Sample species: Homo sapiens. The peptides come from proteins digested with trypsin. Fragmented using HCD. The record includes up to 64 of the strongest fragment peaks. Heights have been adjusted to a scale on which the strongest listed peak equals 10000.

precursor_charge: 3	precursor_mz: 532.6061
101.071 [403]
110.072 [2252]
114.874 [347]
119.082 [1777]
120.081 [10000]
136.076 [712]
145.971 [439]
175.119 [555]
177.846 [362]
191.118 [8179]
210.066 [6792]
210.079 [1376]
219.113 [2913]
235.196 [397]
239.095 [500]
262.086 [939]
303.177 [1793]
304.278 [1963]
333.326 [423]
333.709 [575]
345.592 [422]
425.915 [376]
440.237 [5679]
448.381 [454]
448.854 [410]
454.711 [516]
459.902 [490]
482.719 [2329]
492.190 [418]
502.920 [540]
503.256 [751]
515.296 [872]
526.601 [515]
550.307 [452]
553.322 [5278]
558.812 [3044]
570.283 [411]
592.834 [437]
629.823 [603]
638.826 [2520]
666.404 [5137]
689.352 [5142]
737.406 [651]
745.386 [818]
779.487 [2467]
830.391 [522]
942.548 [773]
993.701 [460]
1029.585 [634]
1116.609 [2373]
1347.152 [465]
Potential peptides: {"AFTC(+57.02)SSYLLIHQR": "99%"}
Elemental formula: C71H110N20O20S
Calculated monoisotopic mass: 1594.7926 Da
Backbone bonds with an ion: 11 of 12
Neutral mass: 1594.796 Da
Order taken from the database: A1-F2
Annotation: 175.119 (y1) | 303.177 (y2) | 440.237 (y3) | 553.322 (y4) | 666.404 (y5) | 333.709 (y5 2+) | 779.487 (y6) | 942.548 (y7) | 1029.585 (y8) | 515.296 (y8 2+) | 1116.609 (y9) | 558.812 (y9 2+) | 638.826 (y10 2+) | 689.352 (y11 2+) | 459.902 (y11 3+) | 219.113 (b2) | 629.823 (y10-H2O 2+) | 191.118 (a2) | 526.601 (parent-H2O 3+) | 262.086 (int. TC(+57.02)) | 101.071 (imm(Q)) | 110.072 (imm(H)) | 120.081 (imm(F)) | 136.076 (imm(Y))